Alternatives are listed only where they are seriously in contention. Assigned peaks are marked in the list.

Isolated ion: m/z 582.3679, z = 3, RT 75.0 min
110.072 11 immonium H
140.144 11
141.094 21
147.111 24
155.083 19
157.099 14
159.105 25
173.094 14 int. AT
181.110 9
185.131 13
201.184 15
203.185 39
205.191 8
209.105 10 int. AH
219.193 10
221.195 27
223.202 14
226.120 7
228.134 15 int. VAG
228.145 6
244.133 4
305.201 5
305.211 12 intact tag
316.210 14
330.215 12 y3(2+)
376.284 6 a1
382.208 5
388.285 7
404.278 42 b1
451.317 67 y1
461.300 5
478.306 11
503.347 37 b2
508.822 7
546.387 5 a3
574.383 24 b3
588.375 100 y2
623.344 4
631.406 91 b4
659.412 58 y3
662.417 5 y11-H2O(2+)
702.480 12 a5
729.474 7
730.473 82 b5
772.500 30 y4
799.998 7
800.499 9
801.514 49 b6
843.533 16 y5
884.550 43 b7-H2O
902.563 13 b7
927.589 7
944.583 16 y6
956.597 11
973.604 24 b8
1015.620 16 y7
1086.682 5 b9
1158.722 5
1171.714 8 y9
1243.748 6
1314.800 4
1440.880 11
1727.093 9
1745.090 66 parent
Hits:
#1 [iTRAQ8plex]-VVAGVATALAHK[iTRAQ8plex]: 99%
Modified residues: an iTRAQ 8-plex tag on the N-terminus and an iTRAQ 8-plex tag on K12 | Chemical formula: C65[13C]14H137N21[15N]2O20 | Theoretical neutral mass: 1744.0821 Da | Precursor error: -0.1 ppm | Cleavages seen: 11 of 11 | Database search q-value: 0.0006 | Precursor neutral mass: 1744.082 Da | Residues whose order the peaks leave open: none

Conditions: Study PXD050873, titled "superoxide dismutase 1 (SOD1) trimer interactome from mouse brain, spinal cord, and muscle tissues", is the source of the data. Derived from Mus musculus. The peptides come from proteins digested with trypsin. Spectrometer: 5800 TOF/TOF.